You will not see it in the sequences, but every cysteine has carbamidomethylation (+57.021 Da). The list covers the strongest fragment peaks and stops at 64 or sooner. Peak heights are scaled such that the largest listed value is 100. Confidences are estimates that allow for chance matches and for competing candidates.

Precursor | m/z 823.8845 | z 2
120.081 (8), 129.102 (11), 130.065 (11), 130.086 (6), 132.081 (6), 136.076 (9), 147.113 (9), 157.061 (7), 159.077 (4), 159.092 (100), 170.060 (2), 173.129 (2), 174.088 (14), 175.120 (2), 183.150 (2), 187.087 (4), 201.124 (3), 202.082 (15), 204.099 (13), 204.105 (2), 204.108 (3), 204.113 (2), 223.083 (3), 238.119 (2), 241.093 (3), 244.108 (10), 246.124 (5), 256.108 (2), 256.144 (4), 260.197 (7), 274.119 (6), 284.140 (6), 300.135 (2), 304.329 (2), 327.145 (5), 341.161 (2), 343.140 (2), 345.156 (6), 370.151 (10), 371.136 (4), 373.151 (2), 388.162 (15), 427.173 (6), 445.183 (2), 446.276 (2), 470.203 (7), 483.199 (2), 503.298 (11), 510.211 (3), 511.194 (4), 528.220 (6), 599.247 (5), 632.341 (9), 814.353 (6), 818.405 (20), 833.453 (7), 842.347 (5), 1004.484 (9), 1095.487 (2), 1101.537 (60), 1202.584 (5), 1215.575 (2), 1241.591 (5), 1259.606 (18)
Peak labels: y1 = 147.113; y2 = 260.197; y3 = 446.276; y4 = 503.298; y5 = 632.341; y7 = 818.405; y8 = 1004.484; y9 = 1101.537; y10 = 1202.584; y11 = 1259.606; b2 = 202.082; b3 = 388.162; b4 = 445.183; y1-H2O = 129.102; y1-NH3 = 130.086; y11-H2O = 1241.591; b3-H2O = 370.151; b3-NH3 = 371.136; b4-H2O = 427.173; b5-H2O = 528.220; a2 = 174.088; internal-GT = 159.077; internal-WG = 244.108; internal-SW-CO = 246.124; internal-SW-H2O = 256.108; internal-PW-CO = 256.144; internal-SW = 274.119; internal-PW = 284.140; internal-WGT-H2O = 327.145; internal-PWG = 341.161; internal-WGT = 345.156; internal-WGE = 373.151; internal-PWGE = 470.203; internal-PWGEE = 599.247; imm(W) = 159.092
Ranked matches:
1. NSWGTPWGEEGWLK	99%
Precursor mass error: +1.2 ppm
Matched intensity: 77%
Bond coverage: 11 of 13
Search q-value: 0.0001
Observed mass: 1645.754 Da

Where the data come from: The proteins had been digested by trypsin. Which instrument? Q Exactive.